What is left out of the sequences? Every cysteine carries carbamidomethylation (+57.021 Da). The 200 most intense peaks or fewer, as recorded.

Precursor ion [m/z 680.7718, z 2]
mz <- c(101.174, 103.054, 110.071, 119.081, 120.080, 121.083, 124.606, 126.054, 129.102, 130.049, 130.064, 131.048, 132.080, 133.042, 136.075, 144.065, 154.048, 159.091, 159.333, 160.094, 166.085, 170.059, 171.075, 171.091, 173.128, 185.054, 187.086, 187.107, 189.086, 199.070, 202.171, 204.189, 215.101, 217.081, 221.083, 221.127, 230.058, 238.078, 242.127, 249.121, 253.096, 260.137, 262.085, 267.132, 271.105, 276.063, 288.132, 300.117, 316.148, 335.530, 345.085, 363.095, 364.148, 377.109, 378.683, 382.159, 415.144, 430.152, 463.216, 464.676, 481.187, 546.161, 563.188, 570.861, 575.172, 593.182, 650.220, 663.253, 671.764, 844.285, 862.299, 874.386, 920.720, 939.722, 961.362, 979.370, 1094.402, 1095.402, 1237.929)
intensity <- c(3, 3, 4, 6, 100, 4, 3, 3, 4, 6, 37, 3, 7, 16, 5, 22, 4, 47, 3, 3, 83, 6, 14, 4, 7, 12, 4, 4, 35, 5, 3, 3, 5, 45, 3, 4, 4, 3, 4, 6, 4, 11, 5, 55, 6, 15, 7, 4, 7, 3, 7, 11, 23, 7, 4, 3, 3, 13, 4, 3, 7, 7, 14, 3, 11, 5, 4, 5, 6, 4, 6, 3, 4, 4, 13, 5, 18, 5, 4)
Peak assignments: {"166.085": "y1 +F", "267.132": "y2 +T", "382.159": "y3 +D", "288.132": "b2 +WT", "563.188": "b4 +CD", "650.220": "b5 +S", "979.370": "b8 +ETV", "1094.402": "b9 +D", "249.121": "y2-H2O", "364.148": "y3-H2O", "463.216": "y4-H2O", "430.152": "b3-H2O", "862.299": "b7-H2O", "961.362": "b8-H2O", "260.137": "a2", "671.764": "precursor-H2O^2+", "187.107": "int VD-CO", "189.086": "int SE-CO", "199.070": "int SE-H2O", "215.101": "int VD", "217.081": "int SE", "262.085": "int TC", "276.063": "int CD", "316.148": "int TVD", "345.085": "int CDS-H2O", "363.095": "int CDS", "377.109": "int TCD", "120.080": "F immonium", "133.042": "C(cam) immonium", "159.091": "W immonium", "121.083": "F immonium 13C", "160.094": "W immonium 13C", "1095.402": "b9 13C"}
Peptide: WTCDSETVDTF (confidence 99%)
Mods: only the fixed ones; Theoretical neutral mass: 1359.5289 Da; Precursor error: +0.1 ppm; Explained intensity: 69%; Bond coverage: 6 of 10; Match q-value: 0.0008; Observed mass: 1359.529 Da; Specificity: one end was not made by the enzyme

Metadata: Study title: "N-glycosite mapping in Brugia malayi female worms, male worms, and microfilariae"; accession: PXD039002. The sample analysed here came from Brugia malayi. Experimental condition: material: whole worms; time: adult female; treatment: PNGase F deglycosylation in 18O water; extract: total tryptic peptides (no enrichment). Protease for the digest: trypsin. Instrument: Q Exactive; fragmentation: HCD.